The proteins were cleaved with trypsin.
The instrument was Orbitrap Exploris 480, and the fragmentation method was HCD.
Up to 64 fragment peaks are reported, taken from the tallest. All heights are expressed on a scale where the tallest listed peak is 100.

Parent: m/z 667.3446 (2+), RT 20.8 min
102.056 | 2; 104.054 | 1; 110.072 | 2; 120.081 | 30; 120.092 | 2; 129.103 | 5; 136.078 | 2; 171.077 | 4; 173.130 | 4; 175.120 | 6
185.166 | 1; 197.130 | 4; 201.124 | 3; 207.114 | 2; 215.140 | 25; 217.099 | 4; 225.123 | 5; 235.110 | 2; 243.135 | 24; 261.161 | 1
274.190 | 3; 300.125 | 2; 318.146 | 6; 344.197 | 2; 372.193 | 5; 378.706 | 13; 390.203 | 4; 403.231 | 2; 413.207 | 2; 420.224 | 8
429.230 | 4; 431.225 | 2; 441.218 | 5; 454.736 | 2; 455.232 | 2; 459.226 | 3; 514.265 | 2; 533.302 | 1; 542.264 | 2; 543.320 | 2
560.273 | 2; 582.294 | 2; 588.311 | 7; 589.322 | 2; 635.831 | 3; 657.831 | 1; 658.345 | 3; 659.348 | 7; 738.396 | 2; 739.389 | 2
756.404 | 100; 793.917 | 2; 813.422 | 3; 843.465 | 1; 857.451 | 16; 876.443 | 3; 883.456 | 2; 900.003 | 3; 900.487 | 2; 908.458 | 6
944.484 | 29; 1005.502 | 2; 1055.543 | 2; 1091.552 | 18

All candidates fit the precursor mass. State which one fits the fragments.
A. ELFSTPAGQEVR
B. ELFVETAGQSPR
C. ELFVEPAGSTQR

Candidate A. Matched b and y ions: 13 for A, 5 for B and 5 for C.

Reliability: 99%
Matched peaks: 102.056 -> a(1), 120.081 -> imm F, 175.120 -> y(1), 207.114 -> int FS-CO, 215.140 -> a(2), 217.099 -> int FS-H2O, 225.123 -> b(2)-H2O, 235.110 -> int FS, 243.135 -> b(2), 261.161 -> int LF, 274.190 -> y(2), 372.193 -> b(3)-H2O, 378.706 -> y(7)^2, 390.203 -> b(3), 403.231 -> y(3), 420.224 -> y(8)-H2O^2, 429.230 -> y(8)^2, 459.226 -> b(4)-H2O, 514.265 -> y(4)-NH3, 560.273 -> b(5)-H2O, 582.294 -> int PAGQEV, 588.311 -> y(5), 658.345 -> prec-H2O^2, 659.348 -> y(6), 738.396 -> y(7)-H2O, 756.404 -> y(7), 857.451 -> y(8), 944.484 -> y(9), 1091.552 -> y(10)